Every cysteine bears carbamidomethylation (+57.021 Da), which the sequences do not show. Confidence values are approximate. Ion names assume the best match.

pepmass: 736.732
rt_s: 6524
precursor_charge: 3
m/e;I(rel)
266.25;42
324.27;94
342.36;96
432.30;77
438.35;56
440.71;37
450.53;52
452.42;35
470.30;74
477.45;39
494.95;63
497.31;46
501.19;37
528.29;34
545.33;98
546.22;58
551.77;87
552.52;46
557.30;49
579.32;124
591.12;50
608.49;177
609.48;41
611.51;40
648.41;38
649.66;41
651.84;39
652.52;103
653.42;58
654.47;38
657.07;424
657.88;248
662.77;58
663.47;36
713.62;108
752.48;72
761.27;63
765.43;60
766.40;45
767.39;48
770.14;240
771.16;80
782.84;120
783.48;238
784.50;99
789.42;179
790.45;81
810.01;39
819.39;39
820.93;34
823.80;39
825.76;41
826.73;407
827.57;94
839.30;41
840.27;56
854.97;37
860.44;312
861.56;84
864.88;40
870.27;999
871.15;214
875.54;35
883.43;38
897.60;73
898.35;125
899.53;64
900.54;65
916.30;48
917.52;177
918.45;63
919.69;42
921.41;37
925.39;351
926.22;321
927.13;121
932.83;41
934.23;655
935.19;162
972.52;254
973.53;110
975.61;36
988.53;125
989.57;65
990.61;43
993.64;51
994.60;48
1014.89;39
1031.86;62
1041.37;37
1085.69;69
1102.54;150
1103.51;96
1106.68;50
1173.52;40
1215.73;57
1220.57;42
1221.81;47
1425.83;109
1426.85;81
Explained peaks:
432.30 → y3
545.33 → y4
789.42 → y6
917.52 → y7
988.53 → y8
1102.54 → y9
551.77 → y9++
1215.73 → y10
608.49 → y10++
1425.83 → y12
713.62 → y12++
770.14 → y13++
826.73 → y14++
870.27 → y15++
934.23 → y16++
470.30 → b4
557.30 → b5
783.48 → b7
497.31 → b9++
1106.68 → b10
324.27 → b3-H2O
765.43 → b7-H2O
975.61 → b9-H2O
784.50 → b7 isotope
790.45 → y6 isotope
918.45 → y7 isotope
989.57 → y8 isotope
1103.51 → y9 isotope
1426.85 → y12 isotope
Putative peptide: FGHQSLIPLLNAQDELREK (low); else FGHQSIIPLLNAQDELREK (low)
The I/L forms fit the peaks equally well.
Neutral mass: 2207.174 Da

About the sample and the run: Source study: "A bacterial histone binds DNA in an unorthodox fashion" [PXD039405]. The sample: organism: Bdellovibrio bacteriovorus; material: cells; extract: sucrose gradient top fraction (soluble cytosolic proteins); method: LTQ Orbitrap Velos, CID, 120 min stepped gradient. Cleaved with trypsin. Fragmented by CID. Low-resolution MS/MS; allow 0.5 m/z on fragment masses.